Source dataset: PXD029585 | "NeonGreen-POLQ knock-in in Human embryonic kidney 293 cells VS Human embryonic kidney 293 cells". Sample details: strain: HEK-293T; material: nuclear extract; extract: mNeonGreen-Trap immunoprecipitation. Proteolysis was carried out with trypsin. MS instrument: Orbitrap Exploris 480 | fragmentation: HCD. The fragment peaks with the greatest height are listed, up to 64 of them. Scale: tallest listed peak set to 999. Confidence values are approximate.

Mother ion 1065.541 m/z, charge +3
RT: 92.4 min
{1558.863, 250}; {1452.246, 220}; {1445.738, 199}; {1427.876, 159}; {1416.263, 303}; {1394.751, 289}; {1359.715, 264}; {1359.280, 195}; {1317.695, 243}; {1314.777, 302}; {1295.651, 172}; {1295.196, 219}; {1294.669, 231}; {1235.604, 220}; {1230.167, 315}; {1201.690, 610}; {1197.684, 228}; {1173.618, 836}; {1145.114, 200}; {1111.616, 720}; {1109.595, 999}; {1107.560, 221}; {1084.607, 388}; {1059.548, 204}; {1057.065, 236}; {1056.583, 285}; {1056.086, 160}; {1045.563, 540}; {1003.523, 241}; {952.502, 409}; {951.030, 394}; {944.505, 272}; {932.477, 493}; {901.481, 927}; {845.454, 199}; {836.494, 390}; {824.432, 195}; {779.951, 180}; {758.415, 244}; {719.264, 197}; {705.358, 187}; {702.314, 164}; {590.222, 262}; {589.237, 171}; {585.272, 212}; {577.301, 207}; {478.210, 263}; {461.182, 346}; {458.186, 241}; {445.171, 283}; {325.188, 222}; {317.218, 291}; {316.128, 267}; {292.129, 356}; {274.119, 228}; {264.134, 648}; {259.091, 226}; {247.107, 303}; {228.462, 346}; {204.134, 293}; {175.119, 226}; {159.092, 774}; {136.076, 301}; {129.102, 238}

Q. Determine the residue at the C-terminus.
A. Lysine (K).

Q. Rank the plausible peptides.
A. QYWEELGAPEALREQPWPLPVQMELGK
Certainty: 99%

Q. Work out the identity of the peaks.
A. 129.102 is y1-H2O+, 136.076 is immonium Y, 159.092 is immonium W, 204.134 is y2+, 259.091 is internal EE, 264.134 is a2+, 274.119 is b2-H2O+, 292.129 is b2+, 316.128 is internal WE, 317.218 is y3+, 325.188 is internal PVQ, 445.171 is internal WEE, 461.182 is b3-NH3+, 478.210 is b3+, 577.301 is y5+, 585.272 is internal PVQME, 589.237 is b4-H2O+, 590.222 is b4-NH3+, 705.358 is y6+, 719.264 is b5-NH3+, 901.481 is y8+, 952.502 is y16-NH3++, 1109.595 is y19++, 1111.616 is y10+, 1145.114 is y20++, 1173.618 is y21++, 1230.167 is y22++, 1294.669 is y23++, 1394.751 is y12+, 1452.246 is y25++

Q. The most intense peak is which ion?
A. The ion observed at m/z 1109.595 is y19++. It represents the last 19 residues (PEALREQPWPLPVQMELGK), charge 2+.

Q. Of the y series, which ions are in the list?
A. y2, y3, y5, y6, y8, y10, y12, y19, y20, y21, y22, y23 and y25.